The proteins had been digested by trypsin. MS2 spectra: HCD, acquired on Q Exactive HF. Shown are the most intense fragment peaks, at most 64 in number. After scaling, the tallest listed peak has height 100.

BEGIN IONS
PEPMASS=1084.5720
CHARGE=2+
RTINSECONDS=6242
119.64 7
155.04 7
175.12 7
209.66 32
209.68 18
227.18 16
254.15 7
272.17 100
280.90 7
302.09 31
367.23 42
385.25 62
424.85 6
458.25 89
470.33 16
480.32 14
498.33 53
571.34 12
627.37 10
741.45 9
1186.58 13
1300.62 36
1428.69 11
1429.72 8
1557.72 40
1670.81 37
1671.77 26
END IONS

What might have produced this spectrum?
LLSAIIEQNSDENGIIWPR
Confidence in the match: confident

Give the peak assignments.
175.12: y1, 227.18: b2, 272.17: y2, 367.23: b4-H2O, 385.25: b4, 458.25: y3, 470.33: a5, 480.32: b5-H2O, 498.33: b5, 571.34: y4, 741.45: y6, 1186.58: y10, 1300.62: y11, 1428.69: y12, 1557.72: y13, 1670.81: y14

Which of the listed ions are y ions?
y1, y2, y3, y4, y6, y10, y11, y12, y13 and y14.

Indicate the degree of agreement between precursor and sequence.
The theoretical value, m/z 1084.5709, yields a relative error of +1.0 ppm.

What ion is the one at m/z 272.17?
The signal at m/z 272.17 corresponds to y2, namely the last 2 residues (PR), charge 1+.

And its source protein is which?
Proline--tRNA ligase (proS, A0A3Q8C9P8, Liquorilactobacillus hordei), residues 448 to 466.